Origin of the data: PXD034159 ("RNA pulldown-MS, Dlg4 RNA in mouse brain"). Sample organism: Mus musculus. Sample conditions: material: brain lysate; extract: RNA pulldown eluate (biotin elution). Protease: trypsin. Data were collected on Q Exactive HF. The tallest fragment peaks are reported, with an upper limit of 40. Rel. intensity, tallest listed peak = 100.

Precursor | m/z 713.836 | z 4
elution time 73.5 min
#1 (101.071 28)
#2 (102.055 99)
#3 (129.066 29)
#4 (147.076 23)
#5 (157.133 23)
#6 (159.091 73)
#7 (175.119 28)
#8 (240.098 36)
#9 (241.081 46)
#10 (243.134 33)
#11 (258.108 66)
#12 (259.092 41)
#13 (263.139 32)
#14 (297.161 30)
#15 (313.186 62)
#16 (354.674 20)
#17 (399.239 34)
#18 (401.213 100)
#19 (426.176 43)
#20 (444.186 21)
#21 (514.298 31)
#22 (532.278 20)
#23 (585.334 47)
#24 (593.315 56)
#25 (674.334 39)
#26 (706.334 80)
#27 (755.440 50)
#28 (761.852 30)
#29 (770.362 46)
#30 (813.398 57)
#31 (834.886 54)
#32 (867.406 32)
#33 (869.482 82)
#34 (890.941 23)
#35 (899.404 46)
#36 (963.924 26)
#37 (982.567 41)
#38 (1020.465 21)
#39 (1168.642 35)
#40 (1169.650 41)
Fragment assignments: y1 175.119, y4 593.315, y4^2 297.161, y5^2 354.674, y8^2 532.278, y11^2 706.334, y12^2 770.362, y13^2 834.886, y14^2 899.404, y15^2 963.924, y16^2 1020.465, b3 313.186, b7 813.398, y11-CH4SO^2 674.334, y12-NH3^2 761.852, y14-CH4SO^2 867.406, a2 157.133, immonium Q 101.071, immonium E 102.055
Assignment: IAQLEEELEEEQSNM[Oxidation]ELLN[Deamidated]DRFR
Estimated confidence: confident, 99%
Mods: oxidation on M15 and deamidation on N19
Elemental formula: C119H190N32O47S
Explained intensity: 46%
Bond coverage: 11 of 22
Source protein: Myosin-10 (Myh10, Q61879)
Protein's organism: Mus musculus
Precursor neutral mass: 2851.315 Da
Residues whose order the peaks leave open: I1-Q3, L4-E7, S13-M15, E16-L18, D20-F22